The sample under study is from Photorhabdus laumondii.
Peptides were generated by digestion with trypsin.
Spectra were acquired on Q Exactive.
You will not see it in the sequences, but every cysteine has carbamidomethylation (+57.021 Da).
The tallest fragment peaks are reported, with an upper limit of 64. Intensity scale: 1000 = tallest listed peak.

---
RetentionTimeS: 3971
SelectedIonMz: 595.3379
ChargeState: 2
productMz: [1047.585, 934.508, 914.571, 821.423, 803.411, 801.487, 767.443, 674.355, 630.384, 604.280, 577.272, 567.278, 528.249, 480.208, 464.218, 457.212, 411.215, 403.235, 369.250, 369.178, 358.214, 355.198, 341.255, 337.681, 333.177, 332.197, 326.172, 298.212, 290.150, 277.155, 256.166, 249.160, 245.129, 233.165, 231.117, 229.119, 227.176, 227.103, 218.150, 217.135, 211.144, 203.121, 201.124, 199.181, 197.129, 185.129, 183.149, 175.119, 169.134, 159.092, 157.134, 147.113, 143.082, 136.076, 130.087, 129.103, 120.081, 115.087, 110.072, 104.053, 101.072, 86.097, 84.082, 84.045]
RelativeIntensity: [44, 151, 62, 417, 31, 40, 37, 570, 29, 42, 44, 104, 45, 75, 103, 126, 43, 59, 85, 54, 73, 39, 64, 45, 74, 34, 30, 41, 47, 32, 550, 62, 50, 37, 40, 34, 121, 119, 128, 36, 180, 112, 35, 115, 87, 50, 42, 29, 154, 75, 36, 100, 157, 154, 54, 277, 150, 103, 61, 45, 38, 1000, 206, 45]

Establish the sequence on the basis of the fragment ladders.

Precursor record: m/z 595.3379 | charge 2+ | neutral mass 1188.661 Da.

y-ion ladder, read starting at the C-terminus, from H2O plus a proton (19.018):
y1 147.113: +128.095 = K
y2 218.150: +71.037 = A
y3 333.177: +115.027 = D
y4 464.218: +131.041 = M
y6 674.355: +210.137 = a gap, perhaps L/I + P
y7 821.423: +147.068 = F
y8 934.508: +113.085 = L/I
y9 1047.585: +113.077 = L/I
Last y ion to MH+: 142.08 = tentatively A + A

Here is the b series, read from the N-terminus and starting from a proton (1.007):
b2 143.082: +142.075 = tentatively A + A
b3 256.166: +113.084 = L/I
b4 369.250: +113.084 = L/I

What the steps support is (142.075 Da)LLF(210.137 Da)MDAK; they leave the rest open. L = Leu or Ile.

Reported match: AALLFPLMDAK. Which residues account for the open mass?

The gap of 142.075 is AA, calculated 142.074.
The gap of 210.137 is PL, calculated 210.137.
Its calculated mass is 1188.658 Da, and the precursor gives 1188.661.

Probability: 99%
Identified fragments: 86.097 -> immonium L/I, 674.355 -> y6, 256.166 -> b3, 821.423 -> y7, 129.103 -> y1-H2O, 84.082 -> immonium K-NH3, 211.144 -> internal PL, 143.082 -> b2, 934.508 -> y8, 120.081 -> immonium F, 218.150 -> y2, 457.212 -> internal PLMD, 227.176 -> internal LL, 199.181 -> internal LL-CO, 115.087 -> a2, 464.218 -> y4, 147.113 -> y1, 369.250 -> b4, 333.177 -> y3, 358.214 -> internal LFP, 341.255 -> a4, 130.087 -> y1-NH3, 185.129 -> internal AL, 245.129 -> internal FP, 337.681 -> y6++, 528.249 -> internal PLMDA, 104.053 -> immonium M, 1047.585 -> y9, 411.215 -> y7++, 183.149 -> internal PL-CO, 298.212 -> internal ALL, 217.135 -> internal FP-CO, 157.134 -> internal AL-CO, 201.124 -> y2-NH3, 803.411 -> y7-H2O